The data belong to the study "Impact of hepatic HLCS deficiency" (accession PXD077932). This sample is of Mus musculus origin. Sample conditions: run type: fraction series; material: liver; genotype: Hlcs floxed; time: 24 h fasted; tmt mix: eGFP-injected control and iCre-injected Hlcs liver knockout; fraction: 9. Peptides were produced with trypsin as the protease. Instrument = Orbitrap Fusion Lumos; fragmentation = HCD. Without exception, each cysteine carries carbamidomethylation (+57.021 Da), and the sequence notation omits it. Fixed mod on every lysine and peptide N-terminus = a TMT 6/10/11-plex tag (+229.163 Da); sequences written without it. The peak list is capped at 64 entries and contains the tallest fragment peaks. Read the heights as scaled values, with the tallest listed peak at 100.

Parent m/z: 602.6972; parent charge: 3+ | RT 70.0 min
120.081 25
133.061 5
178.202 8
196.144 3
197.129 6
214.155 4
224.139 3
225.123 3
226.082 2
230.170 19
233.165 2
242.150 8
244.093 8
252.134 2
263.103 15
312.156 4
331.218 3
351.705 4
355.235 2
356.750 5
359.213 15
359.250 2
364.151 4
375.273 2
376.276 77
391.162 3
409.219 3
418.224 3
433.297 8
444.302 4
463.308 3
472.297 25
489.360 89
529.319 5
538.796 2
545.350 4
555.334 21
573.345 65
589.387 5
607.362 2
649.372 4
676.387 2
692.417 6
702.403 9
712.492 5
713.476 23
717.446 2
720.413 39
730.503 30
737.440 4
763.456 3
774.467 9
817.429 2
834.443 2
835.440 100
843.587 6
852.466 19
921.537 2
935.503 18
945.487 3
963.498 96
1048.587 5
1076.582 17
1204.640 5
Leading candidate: ELTFDQLQLLK
Reliability: 99%
Also possible: -
Mods: only the fixed ones
Calculated mass: 1805.0704 Da
Precursor error: -0.4 ppm
Cleavages seen: 10 of 10
Protein's organism: Mus musculus
Precursor neutral mass: 1805.070 Da
Ions assigned: b5 (835.440), b6 (963.498), y2 (489.360), y1 (376.276), b3 (573.345), b4 (720.413), y4 (730.503), b2 (472.297), imm(F) (120.081), y4-NH3 (713.476), b3-H2O (555.334), whole tag (230.170), a6 (935.503), b7 (1076.582), b1 (359.213), internal FD (263.103), b4-H2O (702.403), internal DQ (244.093), internal QL (242.150), y5 (843.587), a4 (692.417), a7 (1048.587), b8 (1204.640), y4-H2O (712.492), internal QL-CO (214.155), internal TFD (364.151), a2 (444.302), a3 (545.350), a1 (331.218), b6-H2O (945.487), internal FDQ (391.162), b5-H2O (817.429), internal LQL (355.235), y1-NH3 (359.250)